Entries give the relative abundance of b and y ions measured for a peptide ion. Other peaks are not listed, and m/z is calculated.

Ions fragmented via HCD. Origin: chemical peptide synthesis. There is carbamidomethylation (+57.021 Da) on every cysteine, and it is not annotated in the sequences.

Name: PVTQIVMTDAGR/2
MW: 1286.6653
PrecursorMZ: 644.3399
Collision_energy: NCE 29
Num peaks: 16
175.119 34 y1
197.128 76 b2
232.140 6 y2
298.176 33 b3
303.178 31 y3
418.204 8 y4
426.235 53 b4
519.252 22 y5
539.319 31 b5
546.279 10 y10++
650.293 57 y6
749.361 100 y7
862.445 58 y8
990.504 28 y9
1091.551 76 y10
1190.620 14 y11

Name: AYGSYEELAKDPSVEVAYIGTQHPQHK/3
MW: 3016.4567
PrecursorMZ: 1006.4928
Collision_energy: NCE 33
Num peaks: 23
147.113 10 y1
235.108 24 b2
284.172 29 y2
292.129 11 b3
379.161 9 b4
509.283 100 y4
523.281 7 y9++
604.812 12 y10++
640.331 10 y11++
646.342 20 y5
800.310 11 b7
820.378 16 b15++
875.448 12 y7
905.431 8 b17++
913.394 8 b8
932.470 68 y8
984.431 12 b9
1045.554 26 y9
1208.617 37 y10
1227.553 27 b11
1279.654 34 y11
1507.765 12 y13
1639.749 7 b15

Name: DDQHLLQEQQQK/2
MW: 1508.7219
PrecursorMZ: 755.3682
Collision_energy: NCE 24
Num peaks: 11
496.179 36 b4
576.312 62 y9++
609.263 37 b5
640.341 67 y10++
660.331 37 y5
697.855 36 y11++
722.347 37 b6
788.390 36 y6
901.474 100 y7
1014.558 34 y8
1363.624 23 b11

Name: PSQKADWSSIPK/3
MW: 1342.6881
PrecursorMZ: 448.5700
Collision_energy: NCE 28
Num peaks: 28
147.113 35 y1
185.092 12 b2
221.126 2 b4++
244.166 100 y2
256.645 4 b5++
266.160 2 y5++
313.151 4 b3
314.158 22 b6++
357.250 3 y3
359.200 3 y6++
416.714 3 y7++
441.246 8 b4
444.282 11 y4
450.714 6 b8++
494.230 15 b9++
512.283 3 b5
516.280 12 y9++
531.314 23 y5
550.772 6 b10++
580.309 11 y10++
623.825 70 y11++
627.310 6 b6
717.393 16 y6
832.420 8 y7
903.457 8 y8
987.453 9 b9
1031.552 5 y9
1100.537 3 b10

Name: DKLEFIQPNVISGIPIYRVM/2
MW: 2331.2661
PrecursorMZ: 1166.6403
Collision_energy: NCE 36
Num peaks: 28
244.129 37 b2
249.127 4 y2
357.213 38 b3
405.228 11 y3
486.256 46 b4
568.291 17 y4
633.324 46 b5
681.375 6 y5
681.384 6 y12++
729.911 1 y13++
746.408 43 b6
778.428 100 y6
793.940 1 y14++
874.467 35 b7
891.512 4 y7
948.534 13 y8
971.520 1 b8
1035.566 28 y9
1042.581 1 b18++
1085.563 2 b9
1092.115 1 b19++
1109.127 2 y19++
1148.650 20 y10
1184.631 4 b10
1247.718 5 y11
1297.715 2 b11
1361.761 3 y12
1458.814 17 y13

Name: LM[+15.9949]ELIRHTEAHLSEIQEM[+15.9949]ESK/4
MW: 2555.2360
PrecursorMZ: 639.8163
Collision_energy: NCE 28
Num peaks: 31
147.113 34 y1
234.145 40 y2
261.127 33 b2
363.187 11 y3
390.169 14 b3
440.708 12 y7++
449.899 15 b11+++
487.594 10 b12+++
510.223 19 y4
516.605 46 b13+++
559.619 71 b14+++
570.298 9 b9++
597.314 28 b15+++
605.287 16 y10++
605.816 22 b10++
647.643 11 y16+++
674.346 100 b11++
685.337 12 y17+++
723.032 13 y18+++
730.888 21 b12++
766.046 97 y19+++
767.324 80 y6
774.404 37 b13++
815.058 61 y20+++
838.925 90 b14++
880.408 37 y7
895.467 40 b15++
959.496 11 b16++
1009.451 19 y8
1096.483 43 y9
1209.567 16 y10

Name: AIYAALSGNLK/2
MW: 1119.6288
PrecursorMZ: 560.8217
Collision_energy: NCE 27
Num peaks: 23
147.113 6 y1
185.128 79 b2
260.197 5 y2
316.192 1 y6++
348.192 59 b3
351.711 2 y7++
374.240 4 y3
387.229 1 y8++
419.229 32 b4
431.261 32 y4
468.761 37 y9++
490.266 21 b5
518.293 66 y5
525.303 1 y10++
603.350 4 b6
631.377 61 y6
690.382 2 b7
702.414 100 y7
773.452 71 y8
861.446 1 b9
936.515 97 y9
974.531 1 b10
1049.599 1 y10

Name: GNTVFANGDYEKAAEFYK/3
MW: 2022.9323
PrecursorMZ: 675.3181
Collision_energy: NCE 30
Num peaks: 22
147.113 9 y1
172.072 12 b2
273.119 20 b3
310.176 8 y2
372.188 3 b4
457.245 7 y3
574.785 4 y9++
586.287 4 y4
657.324 6 y5
660.809 9 y11++
717.830 23 y12++
728.361 9 y6
753.349 35 y13++
826.883 100 y14++
856.456 7 y7
876.417 16 y15++
926.941 6 y16++
985.499 5 y8
1148.562 6 y9
1263.589 2 y10
1320.611 5 y11
1434.654 3 y12

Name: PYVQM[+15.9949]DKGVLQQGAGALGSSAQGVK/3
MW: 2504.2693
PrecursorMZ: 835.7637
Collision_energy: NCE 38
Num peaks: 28
147.113 19 y1
246.181 6 y2
261.123 100 b2
303.203 28 y3
360.192 28 b3
431.261 21 y4
439.707 2 b7++
468.218 6 b8++
488.250 17 b4
502.298 16 y5
517.752 3 b9++
589.330 21 y6
635.286 7 b5
638.324 4 b11++
676.362 14 y7
733.384 66 y8
750.313 13 b6
794.893 3 b15++
846.468 38 y9
878.408 4 b7
917.505 11 y10
935.429 10 b8
974.527 39 y11
1034.498 9 b9
1045.564 12 y12
1102.585 24 y13
1147.582 5 b10
1230.644 6 y14

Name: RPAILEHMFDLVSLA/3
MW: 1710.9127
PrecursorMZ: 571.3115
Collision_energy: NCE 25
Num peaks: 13
203.139 18 y2
290.171 7 y3
409.238 2 b7++
474.758 5 b8++
548.292 7 b9++
605.805 59 b10++
662.348 100 b11++
680.409 1 b6
711.882 48 b12++
755.398 68 b13++
811.940 2 b14++
817.468 2 b7
948.508 2 b8

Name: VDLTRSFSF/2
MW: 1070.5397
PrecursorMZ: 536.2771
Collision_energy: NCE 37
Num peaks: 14
166.086 53 y1
215.103 31 b2
253.118 24 y2
400.187 1 y3
429.229 2 y7++
429.234 2 b4
585.336 6 b5
643.320 14 y5
672.367 10 b6
744.367 51 y6
819.436 12 b7
857.452 100 y7
906.468 11 b8
972.479 97 y8

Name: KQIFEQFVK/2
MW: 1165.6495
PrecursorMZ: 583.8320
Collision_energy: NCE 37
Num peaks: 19
147.113 100 y1
246.181 62 y2
257.161 32 b2
261.158 23 y4++
323.682 7 b5++
370.245 28 b3
387.711 2 b6++
393.250 52 y3
510.779 10 b8++
517.313 17 b4
521.308 30 y4
646.356 35 b5
650.351 29 y5
774.414 51 b6
797.419 53 y6
910.503 49 y7
921.483 26 b7
1020.551 10 b8
1038.562 15 y8

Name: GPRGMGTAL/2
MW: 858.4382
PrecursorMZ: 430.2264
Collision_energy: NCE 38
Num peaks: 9
132.102 100 y1
155.081 5 b2
203.139 30 y2
311.183 15 b3
368.204 6 b4
499.245 12 b5
556.266 27 b6
657.314 38 b7
728.351 24 b8

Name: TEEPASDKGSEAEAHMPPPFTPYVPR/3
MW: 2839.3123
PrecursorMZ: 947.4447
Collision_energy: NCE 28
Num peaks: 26
175.119 2 y1
231.098 14 b2
272.172 5 y2
360.140 7 b3
457.193 2 b4
488.766 6 y8++
537.293 26 y9++
585.819 100 y10++
631.356 6 y5
651.339 2 y11++
666.284 2 b13++
701.802 2 b14++
732.404 4 y6
755.387 2 y13++
770.332 58 b15++
835.852 43 b16++
884.378 6 b17++
976.525 11 y8
1073.578 16 y9
1170.631 93 y10
1241.097 7 y23++
1301.671 10 y11
1331.560 3 b13
1402.597 12 b14
1539.656 4 b15
1670.696 18 b16